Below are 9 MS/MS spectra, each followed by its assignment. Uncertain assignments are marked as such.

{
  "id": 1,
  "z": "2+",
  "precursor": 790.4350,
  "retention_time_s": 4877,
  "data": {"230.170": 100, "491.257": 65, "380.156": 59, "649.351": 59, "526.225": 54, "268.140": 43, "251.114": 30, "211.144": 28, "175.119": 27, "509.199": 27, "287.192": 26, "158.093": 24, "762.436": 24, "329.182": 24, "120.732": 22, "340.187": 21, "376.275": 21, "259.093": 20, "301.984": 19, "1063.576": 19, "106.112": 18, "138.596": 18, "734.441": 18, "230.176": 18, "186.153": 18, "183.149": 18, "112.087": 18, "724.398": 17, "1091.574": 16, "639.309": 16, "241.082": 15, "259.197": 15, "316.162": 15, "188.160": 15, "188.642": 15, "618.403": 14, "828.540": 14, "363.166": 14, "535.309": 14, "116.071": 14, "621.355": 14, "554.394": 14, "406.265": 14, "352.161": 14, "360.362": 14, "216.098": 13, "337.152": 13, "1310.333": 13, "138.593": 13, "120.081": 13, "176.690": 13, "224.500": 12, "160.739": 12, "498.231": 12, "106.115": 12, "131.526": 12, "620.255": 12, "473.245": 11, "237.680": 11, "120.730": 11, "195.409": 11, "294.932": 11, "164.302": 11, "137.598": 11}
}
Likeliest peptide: [TMT6plex]-GFTNLIVDASGTR (secure)
Chemical formula: C66[13C]4H115N18[15N]O22
Precursor mass error: -0.9 ppm
Matched intensity: 38%
Source protein: Protein lethal(2)denticleless (l(2)dtl, Q24371)
Annotation: y1 (175.119), y5 (491.257), b1 (287.192), b3 (535.309), b4 (649.351), b5 (762.436), y1-NH3 (158.093), y3-NH3 (316.162), y5-H2O (473.245), a1 (259.197), a2 (406.265), a4 (621.355), a5 (734.441), int ASG (216.098), int TNL (329.182), int FTN (363.166), R-NH3 immonium (112.087), F immonium (120.081), cleaved tag (230.170)

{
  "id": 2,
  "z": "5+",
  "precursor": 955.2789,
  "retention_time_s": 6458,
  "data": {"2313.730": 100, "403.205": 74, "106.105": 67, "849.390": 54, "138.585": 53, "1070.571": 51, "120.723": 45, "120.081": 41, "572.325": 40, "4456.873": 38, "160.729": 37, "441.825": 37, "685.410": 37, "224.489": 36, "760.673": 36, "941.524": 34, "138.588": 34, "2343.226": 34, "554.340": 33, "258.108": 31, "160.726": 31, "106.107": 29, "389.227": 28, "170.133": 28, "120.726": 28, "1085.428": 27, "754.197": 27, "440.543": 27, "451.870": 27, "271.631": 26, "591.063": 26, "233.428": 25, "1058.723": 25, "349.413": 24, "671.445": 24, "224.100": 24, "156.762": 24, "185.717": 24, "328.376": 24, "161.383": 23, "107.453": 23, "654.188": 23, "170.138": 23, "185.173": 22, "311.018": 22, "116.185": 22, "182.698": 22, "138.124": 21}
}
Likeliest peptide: [TMT6plex]-LDNLQQEIDFLTALYQAELSQM[Oxidation]QTQISETNVILSMDNNR (uncertain)
Annotation: y3 (403.205), y7 (849.390), b3 (572.325), b4 (685.410), b6 (941.524), b7 (1070.571), F immonium (120.081)

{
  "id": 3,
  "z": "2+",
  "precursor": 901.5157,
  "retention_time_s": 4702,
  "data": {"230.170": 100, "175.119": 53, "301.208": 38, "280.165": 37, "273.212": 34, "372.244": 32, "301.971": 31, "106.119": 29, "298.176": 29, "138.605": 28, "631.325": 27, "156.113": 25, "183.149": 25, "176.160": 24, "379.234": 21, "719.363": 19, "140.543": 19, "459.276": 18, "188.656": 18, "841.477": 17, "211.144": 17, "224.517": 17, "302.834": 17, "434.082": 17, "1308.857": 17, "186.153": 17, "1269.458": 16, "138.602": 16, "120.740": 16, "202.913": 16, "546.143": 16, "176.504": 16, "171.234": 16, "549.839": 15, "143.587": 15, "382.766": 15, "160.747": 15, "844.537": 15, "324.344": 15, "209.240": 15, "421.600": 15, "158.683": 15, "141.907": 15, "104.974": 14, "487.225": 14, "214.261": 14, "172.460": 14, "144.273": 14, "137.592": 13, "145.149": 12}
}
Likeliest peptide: [TMT6plex]-AASGDSLSTVPLSVIR (probable)
Chemical formula: C75[13C]4H137N20[15N]O26
Precursor mass error: +1.1 ppm
Matched intensity: 28%
Annotation: y1 (175.119), b1 (301.208), b2 (372.244), b3 (459.276), b5 (631.325), a1 (273.212), cleaved tag (230.170)

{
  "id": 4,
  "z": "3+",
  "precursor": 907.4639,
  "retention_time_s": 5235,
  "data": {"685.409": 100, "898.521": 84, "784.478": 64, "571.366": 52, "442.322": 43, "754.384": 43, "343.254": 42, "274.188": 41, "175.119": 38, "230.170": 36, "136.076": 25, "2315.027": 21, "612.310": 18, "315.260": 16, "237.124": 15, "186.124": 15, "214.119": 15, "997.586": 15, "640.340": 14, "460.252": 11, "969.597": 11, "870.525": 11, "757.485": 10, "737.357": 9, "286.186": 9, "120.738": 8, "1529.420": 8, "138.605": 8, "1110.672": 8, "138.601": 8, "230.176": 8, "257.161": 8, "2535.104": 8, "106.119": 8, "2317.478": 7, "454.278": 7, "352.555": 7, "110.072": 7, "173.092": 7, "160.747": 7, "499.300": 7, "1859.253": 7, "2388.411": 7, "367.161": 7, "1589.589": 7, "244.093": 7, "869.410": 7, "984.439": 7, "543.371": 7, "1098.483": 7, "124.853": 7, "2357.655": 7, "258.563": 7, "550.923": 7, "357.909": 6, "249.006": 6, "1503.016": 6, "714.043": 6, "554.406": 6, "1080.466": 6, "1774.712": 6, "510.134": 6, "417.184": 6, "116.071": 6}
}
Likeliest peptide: [TMT6plex]-IVENVNVIIATYNDDGGPM[Oxidation]GEVR (secure)
Chemical formula: C114[13C]4H191N30[15N]O40S
Precursor mass error: +0.3 ppm
Matched intensity: 71%
Source protein: Eukaryotic translation elongation factor 2 (eEF2, P13060)
Annotation: y1 (175.119), y2 (274.188), y4 (460.252), b1 (343.254), b2 (442.322), b3 (571.366), b4 (685.409), b5 (784.478), b6 (898.521), b7 (997.586), b8 (1110.672), y2-NH3 (257.161), y6-CH4SO (640.340), y8-CH4SO (754.384), y9-CH4SO (869.410), y10-CH4SO (984.439), y11-CH4SO (1098.483), a1 (315.260), a3 (543.371), a6 (870.525), a7 (969.597), int AT (173.092), int NV-CO (186.124), int NV (214.119), int EN (244.093), Y immonium (136.076), cleaved tag (230.170)

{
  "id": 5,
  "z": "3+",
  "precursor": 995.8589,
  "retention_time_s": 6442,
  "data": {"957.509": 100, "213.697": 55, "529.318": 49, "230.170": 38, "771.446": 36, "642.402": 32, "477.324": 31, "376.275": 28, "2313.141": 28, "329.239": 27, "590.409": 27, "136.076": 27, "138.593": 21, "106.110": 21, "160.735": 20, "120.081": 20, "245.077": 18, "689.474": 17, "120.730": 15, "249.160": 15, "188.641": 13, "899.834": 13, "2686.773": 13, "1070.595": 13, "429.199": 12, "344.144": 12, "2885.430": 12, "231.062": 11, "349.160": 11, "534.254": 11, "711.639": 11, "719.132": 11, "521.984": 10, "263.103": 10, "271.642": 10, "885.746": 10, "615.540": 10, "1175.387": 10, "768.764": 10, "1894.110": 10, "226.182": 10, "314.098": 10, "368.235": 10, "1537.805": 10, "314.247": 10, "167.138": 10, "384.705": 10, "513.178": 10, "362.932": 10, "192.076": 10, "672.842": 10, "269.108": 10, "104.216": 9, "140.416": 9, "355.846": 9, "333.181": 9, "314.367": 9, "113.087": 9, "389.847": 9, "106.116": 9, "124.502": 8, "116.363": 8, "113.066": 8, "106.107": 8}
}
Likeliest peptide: [TMT6plex]-VAELEADILDDEYLFDESVLTK[TMT6plex] (probable)
Chemical formula: C129[13C]8H215N25[15N]2O46
Precursor mass error: +0.8 ppm
Matched intensity: 45%
Source protein: RNA helicase (l(2)37Cb, Q9VIZ3)
Annotation: y1 (376.275), y1++ (188.641), y2 (477.324), y3 (590.409), y4 (689.474), b1 (329.239), b3 (529.318), b4 (642.402), b5 (771.446), b7 (957.509), b8 (1070.595), int LDD (344.144), int LEAD (429.199), F immonium (120.081), Y immonium (136.076), cleaved tag (230.170)

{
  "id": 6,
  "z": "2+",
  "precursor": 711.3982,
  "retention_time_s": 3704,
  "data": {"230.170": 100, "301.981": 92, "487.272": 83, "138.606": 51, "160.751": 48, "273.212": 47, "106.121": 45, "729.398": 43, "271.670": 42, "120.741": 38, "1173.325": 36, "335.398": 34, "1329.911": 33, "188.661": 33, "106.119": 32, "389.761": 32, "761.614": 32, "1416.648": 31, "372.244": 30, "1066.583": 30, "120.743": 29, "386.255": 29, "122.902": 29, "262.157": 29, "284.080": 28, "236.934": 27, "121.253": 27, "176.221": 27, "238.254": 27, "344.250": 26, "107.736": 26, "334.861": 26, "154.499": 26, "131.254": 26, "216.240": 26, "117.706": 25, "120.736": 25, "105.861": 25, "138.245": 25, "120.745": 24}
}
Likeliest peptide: [TMT6plex]-AADLESETK[TMT6plex] (probable)
Chemical formula: C55[13C]8H106N12[15N]2O22
Precursor mass error: +0.2 ppm
Matched intensity: 23%
Source protein: Pre-mRNA-processing factor 6 (Prp6, Q9VVU6)
Annotation: b2 (372.244), b3 (487.272), b5 (729.398), a1 (273.212), a2 (344.250), cleaved tag (230.170)

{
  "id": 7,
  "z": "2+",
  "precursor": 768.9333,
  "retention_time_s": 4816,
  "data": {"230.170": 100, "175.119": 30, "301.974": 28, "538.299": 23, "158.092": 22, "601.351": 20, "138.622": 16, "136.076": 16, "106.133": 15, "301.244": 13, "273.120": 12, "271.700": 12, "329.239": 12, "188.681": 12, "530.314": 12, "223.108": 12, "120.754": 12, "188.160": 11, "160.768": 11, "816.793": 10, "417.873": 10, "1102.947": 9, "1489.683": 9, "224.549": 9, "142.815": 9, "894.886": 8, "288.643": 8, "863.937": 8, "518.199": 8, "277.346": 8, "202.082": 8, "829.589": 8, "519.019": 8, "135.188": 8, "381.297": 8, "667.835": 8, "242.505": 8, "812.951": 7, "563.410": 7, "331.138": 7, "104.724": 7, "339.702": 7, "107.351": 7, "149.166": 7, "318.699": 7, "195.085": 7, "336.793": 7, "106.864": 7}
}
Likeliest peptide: [TMT6plex]-VSNAIIGDLSYR (probable)
Chemical formula: C65[13C]4H114N17[15N]O21
Precursor mass error: +0.7 ppm
Matched intensity: 42%
Source protein: Mediator of RNA polymerase II transcription subunit 17 (MED17, Q9VEC1)
Annotation: y1 (175.119), y4 (538.299), b1 (329.239), b3 (530.314), b4 (601.351), y1-NH3 (158.092), a1 (301.244), int SNA (273.120), Y immonium (136.076), cleaved tag (230.170)

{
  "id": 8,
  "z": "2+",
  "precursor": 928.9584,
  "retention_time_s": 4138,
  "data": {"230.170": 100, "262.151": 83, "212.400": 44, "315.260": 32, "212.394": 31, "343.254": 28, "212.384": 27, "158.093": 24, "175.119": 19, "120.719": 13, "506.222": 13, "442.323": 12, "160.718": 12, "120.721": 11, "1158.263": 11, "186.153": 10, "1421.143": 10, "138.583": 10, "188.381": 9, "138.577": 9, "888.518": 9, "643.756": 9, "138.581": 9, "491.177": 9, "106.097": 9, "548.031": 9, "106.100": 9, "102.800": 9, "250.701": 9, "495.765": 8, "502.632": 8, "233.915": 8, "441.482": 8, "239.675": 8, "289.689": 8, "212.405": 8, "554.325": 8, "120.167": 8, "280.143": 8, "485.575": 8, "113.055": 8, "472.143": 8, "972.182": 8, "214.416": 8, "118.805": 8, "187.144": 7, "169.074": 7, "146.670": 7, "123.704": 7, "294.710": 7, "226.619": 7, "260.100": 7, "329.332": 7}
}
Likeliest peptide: [TMT6plex]-IVSSQYDTIDEDSR (probable)
Chemical formula: C75[13C]4H126N19[15N]O31
Precursor mass error: +1.1 ppm
Matched intensity: 40%
Source protein: GEO05133p1 (Dmel\CG11523, Q9VNV2)
Annotation: y1 (175.119), y2 (262.151), y4 (506.222), b1 (343.254), b2 (442.323), y1-NH3 (158.093), a1 (315.260), cleaved tag (230.170)

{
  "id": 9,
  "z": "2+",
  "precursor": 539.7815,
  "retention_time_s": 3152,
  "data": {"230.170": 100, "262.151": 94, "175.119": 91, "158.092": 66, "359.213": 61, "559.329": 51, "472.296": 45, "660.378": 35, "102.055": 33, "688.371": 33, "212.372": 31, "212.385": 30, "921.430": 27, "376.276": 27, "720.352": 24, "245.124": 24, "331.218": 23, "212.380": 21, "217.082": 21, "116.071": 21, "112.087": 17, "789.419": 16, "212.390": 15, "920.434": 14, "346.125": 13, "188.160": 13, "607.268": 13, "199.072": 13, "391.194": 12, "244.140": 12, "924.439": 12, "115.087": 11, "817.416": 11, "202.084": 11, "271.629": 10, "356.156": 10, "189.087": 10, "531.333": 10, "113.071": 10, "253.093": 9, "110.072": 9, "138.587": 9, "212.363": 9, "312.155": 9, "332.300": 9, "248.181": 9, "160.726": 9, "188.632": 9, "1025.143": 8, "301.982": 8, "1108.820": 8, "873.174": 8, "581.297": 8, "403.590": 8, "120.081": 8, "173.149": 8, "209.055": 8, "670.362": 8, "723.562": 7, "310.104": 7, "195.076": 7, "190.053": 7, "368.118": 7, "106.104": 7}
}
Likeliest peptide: [TMT6plex]-ELSEESR (secure)
Chemical formula: C41[13C]4H76N11[15N]O18
Precursor mass error: -1.9 ppm
Matched intensity: 65%
Source protein: Cleavage and polyadenylation specificity factor subunit 1 (Cpsf160, Q9V726)
Annotation: y1 (175.119), y2 (262.151), y3 (391.194), y5 (607.268), y6 (720.352), b1 (359.213), b2 (472.296), b3 (559.329), b4 (688.371), b5 (817.416), y1-NH3 (158.092), y2-H2O (244.140), y2-NH3 (245.124), b4-H2O (670.362), a1 (331.218), a3 (531.333), a4 (660.378), a5 (789.419), int SE-CO (189.087), int SE-H2O (199.072), int SE (217.082), int SEE (346.125), E immonium (102.055), R-NH3 immonium (112.087), cleaved tag (230.170)

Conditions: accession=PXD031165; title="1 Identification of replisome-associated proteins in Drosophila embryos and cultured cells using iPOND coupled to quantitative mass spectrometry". The sample under study is from Drosophila melanogaster. Conditions of this sample: material: whole embryos; time: 3-5 h after egg laying (post-MZT); extract: iPOND streptavidin pull-down of EdU-labelled nascent chromatin; multiplexed conditions: EdU pulse and thymidine chase replicates. Cleavage enzyme: trypsin. The peptide ions were fragmented by HCD.